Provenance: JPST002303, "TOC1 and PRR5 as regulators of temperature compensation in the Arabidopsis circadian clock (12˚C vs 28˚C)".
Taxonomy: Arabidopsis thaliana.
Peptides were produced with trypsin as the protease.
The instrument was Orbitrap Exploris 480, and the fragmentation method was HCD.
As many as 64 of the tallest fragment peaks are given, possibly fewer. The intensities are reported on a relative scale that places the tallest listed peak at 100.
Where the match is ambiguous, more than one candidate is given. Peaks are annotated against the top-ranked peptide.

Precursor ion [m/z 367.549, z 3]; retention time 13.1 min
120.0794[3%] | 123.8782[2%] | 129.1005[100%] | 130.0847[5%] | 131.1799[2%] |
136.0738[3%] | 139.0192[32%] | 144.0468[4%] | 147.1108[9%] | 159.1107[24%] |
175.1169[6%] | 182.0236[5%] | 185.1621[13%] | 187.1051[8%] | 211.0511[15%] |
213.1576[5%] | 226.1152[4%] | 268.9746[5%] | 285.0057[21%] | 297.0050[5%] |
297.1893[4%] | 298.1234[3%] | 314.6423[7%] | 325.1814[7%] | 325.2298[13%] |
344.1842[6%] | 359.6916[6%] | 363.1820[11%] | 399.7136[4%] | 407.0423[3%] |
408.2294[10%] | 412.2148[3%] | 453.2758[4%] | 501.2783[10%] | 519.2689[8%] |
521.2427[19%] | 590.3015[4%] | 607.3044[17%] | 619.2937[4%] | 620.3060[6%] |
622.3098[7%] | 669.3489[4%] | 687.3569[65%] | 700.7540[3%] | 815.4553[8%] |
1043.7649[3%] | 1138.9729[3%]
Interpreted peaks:
y1-H2O: 129.1005
y1-NH3: 130.0847
y1: 147.1108
a2: 159.1107
b2: 187.1051
internal PAG: 226.1152
internal KPA: 297.1893
internal PAGV: 325.1814
y7++: 344.1842
y3: 363.1820
y8-NH3++: 399.7136
y8++: 408.2294
internal PAGVS: 412.2148
y10++: 501.2783
y5: 519.2689
y6: 590.3015
y7-H2O: 669.3489
y7: 687.3569
y8: 815.4553
Possible peptides:
  VSVKPAGVSEK (99%)
Molecular formula: C48H85N13O16
Calculated monoisotopic mass: 1099.6237 Da
Intensity explained: 58%
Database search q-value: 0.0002